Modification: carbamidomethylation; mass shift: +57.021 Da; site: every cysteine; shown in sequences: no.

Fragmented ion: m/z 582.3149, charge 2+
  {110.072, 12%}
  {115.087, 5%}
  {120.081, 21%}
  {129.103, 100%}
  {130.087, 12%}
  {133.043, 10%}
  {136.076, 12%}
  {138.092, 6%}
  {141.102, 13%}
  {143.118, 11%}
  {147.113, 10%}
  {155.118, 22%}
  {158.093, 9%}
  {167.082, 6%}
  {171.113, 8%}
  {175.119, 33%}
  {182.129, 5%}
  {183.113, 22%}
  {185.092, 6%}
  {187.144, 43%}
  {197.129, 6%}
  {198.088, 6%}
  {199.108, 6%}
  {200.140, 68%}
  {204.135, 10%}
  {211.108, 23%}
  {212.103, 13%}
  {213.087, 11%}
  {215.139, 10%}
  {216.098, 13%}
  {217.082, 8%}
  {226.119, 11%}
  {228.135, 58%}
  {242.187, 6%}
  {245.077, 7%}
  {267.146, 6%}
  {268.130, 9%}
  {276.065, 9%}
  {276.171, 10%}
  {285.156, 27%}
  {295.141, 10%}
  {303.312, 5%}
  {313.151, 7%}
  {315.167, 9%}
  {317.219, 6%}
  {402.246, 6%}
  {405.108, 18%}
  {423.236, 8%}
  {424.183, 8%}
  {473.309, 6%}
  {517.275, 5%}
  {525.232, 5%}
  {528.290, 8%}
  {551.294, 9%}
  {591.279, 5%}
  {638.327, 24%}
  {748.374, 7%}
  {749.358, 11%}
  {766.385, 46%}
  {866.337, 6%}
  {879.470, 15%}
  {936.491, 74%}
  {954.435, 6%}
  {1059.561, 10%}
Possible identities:
#1 NLGIQSQFTR, probability 0.99
Modified residues: none
Explained intensity: 50%
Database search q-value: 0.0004
Taxon: Mus musculus
Annotated peaks: 120.081 imm. F; 143.118 internal LG-CO; 158.093 y1-NH3; 171.113 internal LG; 175.119 y1; 198.088 internal QS-H2O; 200.140 a2; 211.108 b2-NH3; 216.098 internal QS; 228.135 b2; 267.146 b3-H2O; 268.130 b3-NH3; 276.171 y2; 285.156 b3; 423.236 y3; 551.294 y4; 638.327 y5; 748.374 y6-H2O; 749.358 y6-NH3; 766.385 y6; 879.470 y7; 936.491 y8

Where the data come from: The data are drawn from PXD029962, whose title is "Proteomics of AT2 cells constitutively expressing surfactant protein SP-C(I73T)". Source species: Mus musculus. Sample conditions: strain: C57BL/6J; material: isolated lung alveolar type 2 cells; genotype: wild type (WT/CreERT). Protease for the digest: trypsin. The measurements used Q Exactive HF as the mass spectrometer and HCD for fragmentation.